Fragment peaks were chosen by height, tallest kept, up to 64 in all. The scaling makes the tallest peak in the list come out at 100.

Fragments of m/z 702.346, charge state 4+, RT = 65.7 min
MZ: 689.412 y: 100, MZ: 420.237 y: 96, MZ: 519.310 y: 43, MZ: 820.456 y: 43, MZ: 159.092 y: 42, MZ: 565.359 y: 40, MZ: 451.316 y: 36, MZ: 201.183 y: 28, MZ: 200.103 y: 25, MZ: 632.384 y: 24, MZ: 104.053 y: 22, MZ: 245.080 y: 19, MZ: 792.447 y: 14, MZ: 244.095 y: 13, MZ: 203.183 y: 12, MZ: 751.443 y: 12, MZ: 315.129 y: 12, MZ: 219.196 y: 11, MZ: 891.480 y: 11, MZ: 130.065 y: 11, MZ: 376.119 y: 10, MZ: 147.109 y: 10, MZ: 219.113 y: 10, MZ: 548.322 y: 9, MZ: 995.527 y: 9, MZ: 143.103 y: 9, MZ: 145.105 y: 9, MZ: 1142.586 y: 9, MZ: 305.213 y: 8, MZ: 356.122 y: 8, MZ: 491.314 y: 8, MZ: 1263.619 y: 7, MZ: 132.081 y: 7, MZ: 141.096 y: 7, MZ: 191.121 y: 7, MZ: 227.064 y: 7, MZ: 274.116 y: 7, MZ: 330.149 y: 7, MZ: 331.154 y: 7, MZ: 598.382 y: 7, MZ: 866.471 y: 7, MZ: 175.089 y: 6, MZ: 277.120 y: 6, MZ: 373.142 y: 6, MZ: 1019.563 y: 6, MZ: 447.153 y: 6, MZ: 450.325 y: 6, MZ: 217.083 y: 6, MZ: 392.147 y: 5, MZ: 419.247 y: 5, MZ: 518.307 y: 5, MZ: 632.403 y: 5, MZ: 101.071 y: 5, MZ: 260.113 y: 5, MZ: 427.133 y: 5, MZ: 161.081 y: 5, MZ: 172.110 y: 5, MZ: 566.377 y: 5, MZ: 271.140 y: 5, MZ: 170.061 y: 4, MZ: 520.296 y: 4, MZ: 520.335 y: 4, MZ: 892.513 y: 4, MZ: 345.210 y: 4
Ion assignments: 451.316 [y1], 565.359 [y2], 751.443 [y3], 866.471 [y4], 995.527 [y5], 1142.586 [y6], 420.237 [b1], 519.310 [b2], 632.384 [b3], 689.412 [b4], 820.456 [b5], 891.480 [b6], 1019.563 [b7], 1263.619 [b9], 491.314 [a2], 172.110 [int(AQ-CO)], 200.103 [int(AQ)], 219.113 [int(AF)], 244.095 [int(QD)], 271.140 [int(AQA)], 277.120 [int(FE)], 315.129 [int(AQD)], 376.119 [int(DEM)], 392.147 [int(FED)], 447.153 [int(DEMA)], 101.071 [imm(Q)], 104.053 [imm(M)], 159.092 [imm(W)], 305.213 [intact tag]
Candidates, best first:
* [iTRAQ8plex]-DVLGMAQDEMAQAFEDWNK[iTRAQ8plex]: 99%
Elemental formula: C108[13C]14H188N30[15N]2O39S2; Explained intensity: 69%; Protein's organism: Homo sapiens; Measured neutral mass: 2805.355 Da; Order not fixed by the main ion series: D8-E9, M10-A13

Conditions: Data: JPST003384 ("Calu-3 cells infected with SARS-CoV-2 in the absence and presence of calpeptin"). The sample under study is from Homo sapiens. The peptides result from digestion with trypsin. Tandem mass spectra were obtained on TripleTOF 5600.